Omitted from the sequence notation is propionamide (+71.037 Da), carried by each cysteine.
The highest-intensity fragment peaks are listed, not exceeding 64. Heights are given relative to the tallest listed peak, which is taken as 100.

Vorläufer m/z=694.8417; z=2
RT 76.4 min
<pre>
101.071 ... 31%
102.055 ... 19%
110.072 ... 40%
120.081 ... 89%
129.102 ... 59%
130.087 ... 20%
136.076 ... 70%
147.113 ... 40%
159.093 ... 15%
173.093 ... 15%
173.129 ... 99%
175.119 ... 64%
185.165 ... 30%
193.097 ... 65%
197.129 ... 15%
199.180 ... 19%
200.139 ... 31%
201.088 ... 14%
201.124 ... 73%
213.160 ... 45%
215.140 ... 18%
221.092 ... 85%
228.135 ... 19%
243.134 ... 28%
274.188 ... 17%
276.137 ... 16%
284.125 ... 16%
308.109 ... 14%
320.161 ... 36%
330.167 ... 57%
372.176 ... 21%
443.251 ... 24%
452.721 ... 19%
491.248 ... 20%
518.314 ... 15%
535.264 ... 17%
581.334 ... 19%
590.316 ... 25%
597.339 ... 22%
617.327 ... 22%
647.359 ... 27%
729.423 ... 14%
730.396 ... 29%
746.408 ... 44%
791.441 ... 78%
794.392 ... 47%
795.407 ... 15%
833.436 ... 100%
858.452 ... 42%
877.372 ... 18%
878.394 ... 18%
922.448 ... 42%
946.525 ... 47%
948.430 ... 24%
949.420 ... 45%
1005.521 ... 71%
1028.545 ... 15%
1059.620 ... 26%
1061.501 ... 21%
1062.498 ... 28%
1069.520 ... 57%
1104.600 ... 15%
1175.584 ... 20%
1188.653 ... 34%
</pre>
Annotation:
m/z 120.081: F immonium
m/z 221.092: b2
m/z 1005.521: y8-CH4SO
m/z 136.076: Y immonium
m/z 193.097: a2
m/z 175.119: y1
m/z 1069.520: y8
m/z 794.392: y6
m/z 922.448: y7
m/z 858.452: y7-CH4SO
m/z 320.161: b3
m/z 101.071: Q immonium
m/z 730.396: y6-CH4SO
m/z 647.359: y5
m/z 102.055: E immonium
m/z 452.721: y7-H2O++
m/z 274.188: y2
m/z 535.264: y8++
m/z 518.314: y4
Top candidate: GYVFQM(ox)EMIVR
Confidence in the match: 99%
Other contenders: none
Modified residues: oxidation on M6
Chemical formula: C62H97N15O17S2
Monoisotopic mass: 1387.6628 Da
Precursor error: +4.3 ppm
Bonds covered: 8 of 10
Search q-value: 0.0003
From protein: Dolichol-phosphate mannosyltransferase subunit 1 (DPM1, O60762)
Protein's organism: Homo sapiens
Measured neutral mass: 1387.669 Da

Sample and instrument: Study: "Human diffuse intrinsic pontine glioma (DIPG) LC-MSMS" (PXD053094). The analysed material came from Homo sapiens. The sample: material: anti-Flag immunoprecipitate from whole-cell lysate; extract: Flag affinity pull-down, SDS-PAGE gel bands. enzyme=trypsin. The spectra come from Q Exactive HF, and fragmentation was by HCD.